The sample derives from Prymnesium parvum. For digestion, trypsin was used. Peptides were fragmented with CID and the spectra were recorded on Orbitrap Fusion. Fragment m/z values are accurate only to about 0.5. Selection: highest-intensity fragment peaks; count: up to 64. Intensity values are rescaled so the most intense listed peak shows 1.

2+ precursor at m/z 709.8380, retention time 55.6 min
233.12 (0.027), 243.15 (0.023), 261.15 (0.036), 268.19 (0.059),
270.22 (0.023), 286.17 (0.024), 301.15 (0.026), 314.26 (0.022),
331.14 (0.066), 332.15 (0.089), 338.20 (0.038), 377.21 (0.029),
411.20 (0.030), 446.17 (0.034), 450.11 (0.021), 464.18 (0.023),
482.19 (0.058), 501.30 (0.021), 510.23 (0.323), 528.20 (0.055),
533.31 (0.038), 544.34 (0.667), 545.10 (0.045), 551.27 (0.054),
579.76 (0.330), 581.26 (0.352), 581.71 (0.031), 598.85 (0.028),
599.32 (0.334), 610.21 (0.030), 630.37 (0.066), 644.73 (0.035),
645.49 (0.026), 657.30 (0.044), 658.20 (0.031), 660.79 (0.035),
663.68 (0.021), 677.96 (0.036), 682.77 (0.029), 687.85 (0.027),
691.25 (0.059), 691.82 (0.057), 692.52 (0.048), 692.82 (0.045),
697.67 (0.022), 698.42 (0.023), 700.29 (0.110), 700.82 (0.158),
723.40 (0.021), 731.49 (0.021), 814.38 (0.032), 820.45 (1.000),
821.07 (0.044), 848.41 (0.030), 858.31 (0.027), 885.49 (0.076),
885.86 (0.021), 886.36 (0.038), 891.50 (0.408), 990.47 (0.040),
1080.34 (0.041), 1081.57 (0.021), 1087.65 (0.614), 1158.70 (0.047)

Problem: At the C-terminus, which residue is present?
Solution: The residue is arginine (R).

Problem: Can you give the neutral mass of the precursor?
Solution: 1417.661 Da = 2 × (m/z − 1.00728).

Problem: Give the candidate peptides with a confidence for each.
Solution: {"EMAPVAPTASSAMR": 0.99}

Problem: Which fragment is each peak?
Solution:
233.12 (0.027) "a2", 243.15 (0.023) "b2-H2O", 261.15 (0.036) "b2", 268.19 (0.059) "unassigned",
270.22 (0.023) "unassigned", 286.17 (0.024) "unassigned", 301.15 (0.026) "unassigned", 314.26 (0.022) "unassigned",
331.14 (0.066) "unassigned", 332.15 (0.089) "b3", 338.20 (0.038) "unassigned", 377.21 (0.029) "y3",
411.20 (0.030) "b4-H2O", 446.17 (0.034) "unassigned", 450.11 (0.021) "unassigned", 464.18 (0.023) "y4",
482.19 (0.058) "unassigned", 501.30 (0.021) "unassigned", 510.23 (0.323) "b5-H2O", 528.20 (0.055) "b5",
533.31 (0.038) "y5-H2O", 544.34 (0.667) "y11(2+)", 545.10 (0.045) "unassigned", 551.27 (0.054) "y5",
579.76 (0.330) "y12(2+)", 581.26 (0.352) "b6-H2O", 581.71 (0.031) "unassigned", 598.85 (0.028) "unassigned",
599.32 (0.334) "b6", 610.21 (0.030) "unassigned", 630.37 (0.066) "unassigned", 644.73 (0.035) "unassigned",
645.49 (0.026) "unassigned", 657.30 (0.044) "unassigned", 658.20 (0.031) "unassigned", 660.79 (0.035) "unassigned",
663.68 (0.021) "unassigned", 677.96 (0.036) "unassigned", 682.77 (0.029) "unassigned", 687.85 (0.027) "unassigned",
691.25 (0.059) "unassigned", 691.82 (0.057) "unassigned", 692.52 (0.048) "unassigned", 692.82 (0.045) "unassigned",
697.67 (0.022) "unassigned", 698.42 (0.023) "unassigned", 700.29 (0.110) "unassigned", 700.82 (0.158) "parent-H2O(2+)",
723.40 (0.021) "y7", 731.49 (0.021) "unassigned", 814.38 (0.032) "unassigned", 820.45 (1.000) "y8",
821.07 (0.044) "unassigned", 848.41 (0.030) "unassigned", 858.31 (0.027) "unassigned", 885.49 (0.076) "unassigned",
885.86 (0.021) "unassigned", 886.36 (0.038) "unassigned", 891.50 (0.408) "y9", 990.47 (0.040) "y10",
1080.34 (0.041) "unassigned", 1081.57 (0.021) "unassigned", 1087.65 (0.614) "y11", 1158.70 (0.047) "y12"

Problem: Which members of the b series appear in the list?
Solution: b2, b3, b5 and b6.

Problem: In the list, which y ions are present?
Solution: y3, y4, y5, y7, y8, y9, y10, y11 and y12.

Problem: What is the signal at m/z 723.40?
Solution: You are looking at y7 at m/z 723.40, which corresponds to the last 7 residues (TASSAMR), charge 1+.